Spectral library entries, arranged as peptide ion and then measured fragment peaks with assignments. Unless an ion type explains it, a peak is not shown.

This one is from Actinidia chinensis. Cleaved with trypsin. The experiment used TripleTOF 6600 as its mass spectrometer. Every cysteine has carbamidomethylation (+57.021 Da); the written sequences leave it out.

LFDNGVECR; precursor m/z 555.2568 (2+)
<pre>
mz: 996.42 y: 0.182 id: y8
mz: 849.34 y: 1.000 id: y7
mz: 832.34 y: 0.182 id: y7-NH3
mz: 734.33 y: 0.273 id: y6
mz: 620.29 y: 0.273 id: y5
mz: 546.24 y: 0.278 id: y4-NH3
mz: 464.20 y: 0.727 id: y3
mz: 376.19 y: 0.273 id: b3
mz: 261.16 y: 0.182 id: b2
mz: 233.17 y: 0.182 id: a2
</pre>
Probability correct: 99%